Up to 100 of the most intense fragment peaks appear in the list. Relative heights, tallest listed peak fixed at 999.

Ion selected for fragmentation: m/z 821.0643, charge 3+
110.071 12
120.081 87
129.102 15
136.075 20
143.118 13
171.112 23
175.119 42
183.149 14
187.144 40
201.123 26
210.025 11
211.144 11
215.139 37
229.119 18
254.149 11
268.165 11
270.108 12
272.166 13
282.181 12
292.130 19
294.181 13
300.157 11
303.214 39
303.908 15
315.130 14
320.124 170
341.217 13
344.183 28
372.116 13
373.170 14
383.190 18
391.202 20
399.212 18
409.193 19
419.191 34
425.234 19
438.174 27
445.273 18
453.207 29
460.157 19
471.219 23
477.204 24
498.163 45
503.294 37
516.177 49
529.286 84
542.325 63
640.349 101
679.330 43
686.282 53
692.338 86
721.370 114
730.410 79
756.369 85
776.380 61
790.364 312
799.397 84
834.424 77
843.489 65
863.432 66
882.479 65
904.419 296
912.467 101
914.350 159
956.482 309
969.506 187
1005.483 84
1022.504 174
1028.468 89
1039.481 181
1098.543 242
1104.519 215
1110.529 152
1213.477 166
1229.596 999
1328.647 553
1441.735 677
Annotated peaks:
  110.071 Imm-H
  120.081 Imm-F
  175.119 y1
  201.123 int SL
  292.130 a3
  303.214 y2
  315.130 int GEGA
  320.124 b3
  341.217 int AGVL
  419.191 b4
  503.294 y4
  640.349 y5
  721.370 y12++
  882.479 y7
  956.482 y18++
  969.506 y8
  1098.543 y9
  1229.596 y10
  1328.647 y11
  1441.735 y12
Leading candidate: DGFVMGEGAGVLVMESLEHAEKR (99%)
Modified residues: none
Molecular formula: C105H169N29O35S2
Monoisotopic mass: 2460.1777 Da
Error: -2.7 ppm
Cleavages seen: 13 of 22
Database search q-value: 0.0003
Protein match: 3-oxoacyl-[acyl-carrier-protein] synthase (PPAR00522_LOCUS16765, A0A7S0V9B0)
Protein positions: 270-292
Order not shown by the fragments: D1-F3, G6-V11, L17-E18, A20-E21

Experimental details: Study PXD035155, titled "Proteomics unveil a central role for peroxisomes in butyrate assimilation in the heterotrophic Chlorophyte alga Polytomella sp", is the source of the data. The sample is from Polytomella sp. SAG 198.80. Recorded for this sample: strain: SAG 198.80; material: cells; medium: HBP medium with butyrate (1 gC/L); time: exponential growth phase. Proteolysis was carried out with trypsin. Instrument: Q Exactive HF.